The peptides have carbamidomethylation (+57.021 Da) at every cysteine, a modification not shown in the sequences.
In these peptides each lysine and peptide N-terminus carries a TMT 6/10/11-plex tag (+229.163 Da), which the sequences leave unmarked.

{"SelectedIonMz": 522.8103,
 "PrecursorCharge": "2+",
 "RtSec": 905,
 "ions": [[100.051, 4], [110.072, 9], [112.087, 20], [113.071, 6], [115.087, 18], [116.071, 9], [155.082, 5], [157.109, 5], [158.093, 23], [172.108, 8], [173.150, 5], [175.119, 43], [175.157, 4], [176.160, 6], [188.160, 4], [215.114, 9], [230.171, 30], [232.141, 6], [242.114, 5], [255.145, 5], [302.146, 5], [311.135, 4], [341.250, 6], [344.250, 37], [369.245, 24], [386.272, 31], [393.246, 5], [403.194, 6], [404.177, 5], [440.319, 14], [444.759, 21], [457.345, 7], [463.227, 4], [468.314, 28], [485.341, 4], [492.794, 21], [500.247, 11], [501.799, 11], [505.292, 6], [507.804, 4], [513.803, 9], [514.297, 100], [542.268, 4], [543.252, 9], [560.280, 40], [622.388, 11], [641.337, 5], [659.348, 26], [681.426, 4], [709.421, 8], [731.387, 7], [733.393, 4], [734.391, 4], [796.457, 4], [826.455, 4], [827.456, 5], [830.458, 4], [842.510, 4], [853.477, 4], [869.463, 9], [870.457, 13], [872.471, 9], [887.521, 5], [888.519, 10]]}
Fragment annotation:
ion	m/z
y1 +R	175.119
y2 +G	232.141
y5 +GSS	463.227
y6 +P	560.280
y7 +V	659.348
b1 +R	386.272
b2 +V	485.341
y1-H2O	157.109
y1-NH3	158.093
y2-NH3	215.114
y3-NH3	302.146
y6-H2O	542.268
y6-NH3	543.252
y7-H2O	641.337
b2-NH3	468.314
b4-NH3	622.388
b5-NH3	709.421
b6-NH3	796.457
b7-NH3	853.477
a2	457.345
parent-H2O++	513.803
parent-NH3++	514.297
int(PG)	155.082
int(PGS)	242.114
immonium R-NH3	112.087
cleaved tag	230.171
Top candidate: RVPGSSGR (99%)
Modified residues: only the fixed ones
Calculated monoisotopic mass: 1043.6039 Da
Share of listed intensity explained: 57%
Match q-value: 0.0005
Residues whose order the peaks leave open: G4-S6

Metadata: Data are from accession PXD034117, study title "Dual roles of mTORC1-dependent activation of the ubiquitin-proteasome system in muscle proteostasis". The origin of the sample is Mus musculus. The sample: material: skeletal muscle. Protease for the digest: trypsin. The peptides were measured on Q Exactive HF.